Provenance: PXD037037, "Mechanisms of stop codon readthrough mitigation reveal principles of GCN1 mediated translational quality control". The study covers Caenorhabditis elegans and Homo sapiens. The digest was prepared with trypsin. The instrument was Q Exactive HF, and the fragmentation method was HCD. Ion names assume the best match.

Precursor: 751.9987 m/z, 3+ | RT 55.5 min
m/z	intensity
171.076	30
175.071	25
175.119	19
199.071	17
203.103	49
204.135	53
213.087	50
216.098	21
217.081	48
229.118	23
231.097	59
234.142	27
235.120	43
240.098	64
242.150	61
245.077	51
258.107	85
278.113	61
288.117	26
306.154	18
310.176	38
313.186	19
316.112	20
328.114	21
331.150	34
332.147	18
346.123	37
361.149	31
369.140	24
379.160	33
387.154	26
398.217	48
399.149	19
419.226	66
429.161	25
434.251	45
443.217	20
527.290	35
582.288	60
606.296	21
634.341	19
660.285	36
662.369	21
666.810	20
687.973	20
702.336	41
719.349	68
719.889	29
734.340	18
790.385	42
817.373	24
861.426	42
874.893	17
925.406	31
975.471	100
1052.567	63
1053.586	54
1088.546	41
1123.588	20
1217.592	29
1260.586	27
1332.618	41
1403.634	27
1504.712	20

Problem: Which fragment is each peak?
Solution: 204.135 (y2); 419.226 (y4); 582.288 (y5); 719.349 (y6); 790.385 (y7); 861.426 (y8); 975.471 (y9); 1088.546 (y10); 1217.592 (y11); 1332.618 (y12); 666.810 (y12++); 1403.634 (y13); 702.336 (y13++); 1504.712 (y14); 817.373 (y15++); 874.893 (y16++); 925.406 (y17++); 175.071 (b2); 258.107 (b3-H2O); 387.154 (b4-H2O); 288.117 (internal TAD); 316.112 (internal ADE); 328.114 (internal ETD-H2O); 332.147 (internal TET); 346.123 (internal ETD); 361.149 (internal YSQ-H2O); 379.160 (internal YSQ)

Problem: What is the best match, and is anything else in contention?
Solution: SSTETDETADEINAAHYSQGK
Certainty: very strong, 99%

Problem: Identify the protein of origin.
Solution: Peptidyl-prolyl cis-trans isomerase 4 (cyn-4, P52012, Caenorhabditis elegans), residues 225 to 245.

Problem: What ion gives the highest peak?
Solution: At m/z 975.471: y9, corresponding to the last 9 residues (NAAHYSQGK), charge 1+.

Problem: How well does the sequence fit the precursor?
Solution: theoretical_mz=751.9963; error=+3.3 ppm.